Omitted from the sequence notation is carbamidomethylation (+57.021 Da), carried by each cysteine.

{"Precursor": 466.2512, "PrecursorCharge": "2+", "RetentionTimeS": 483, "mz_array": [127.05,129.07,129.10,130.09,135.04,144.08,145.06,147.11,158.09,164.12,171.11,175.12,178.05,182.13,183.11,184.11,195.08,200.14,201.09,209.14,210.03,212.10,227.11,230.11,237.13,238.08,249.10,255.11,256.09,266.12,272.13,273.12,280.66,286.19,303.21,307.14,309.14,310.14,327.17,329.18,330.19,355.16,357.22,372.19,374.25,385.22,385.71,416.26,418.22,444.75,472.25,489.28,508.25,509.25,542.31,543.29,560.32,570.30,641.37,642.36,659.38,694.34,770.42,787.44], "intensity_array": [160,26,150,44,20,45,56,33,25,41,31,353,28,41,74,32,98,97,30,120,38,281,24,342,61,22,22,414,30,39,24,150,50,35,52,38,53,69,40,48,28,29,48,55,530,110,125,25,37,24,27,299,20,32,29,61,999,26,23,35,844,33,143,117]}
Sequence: (carb)-TQVADAKR 0.90
Formula: C37H66N14O14 | Theoretical neutral mass: 930.4883 Da | Bonds covered: 7 of 7 | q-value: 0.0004 | Source protein: Inter-alpha-trypsin inhibitor heavy chain H2 (ITIH2, P19823) | Observed mass: 930.488 Da | Order taken from the database: none
Labelled peaks: 145.06 (b1), 158.09 (y1-NH3), 171.11 (int VA), 175.12 (y1), 200.14 (int AK), 255.11 (b2-H2O), 256.09 (b2-NH3), 273.12 (b2), 280.66 (y5^2+), 286.19 (y2-NH3), 303.21 (y2), 330.19 (y6^2+), 355.16 (b3-NH3), 357.22 (y3-NH3), 372.19 (b3), 374.25 (y3), 385.22 (y7-H2O^2+), 385.71 (y7-NH3^2+), 472.25 (y4-NH3), 489.28 (y4), 542.31 (y5-H2O), 543.29 (y5-NH3), 560.32 (y5), 641.37 (y6-H2O), 642.36 (y6-NH3), 659.38 (y6), 770.42 (y7-NH3), 787.44 (y7)

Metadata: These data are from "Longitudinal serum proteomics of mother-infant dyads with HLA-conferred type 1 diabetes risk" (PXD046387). Species sampled: Homo sapiens. The protease used was trypsin. Precursors were fragmented using HCD; instrument: Q Exactive HF.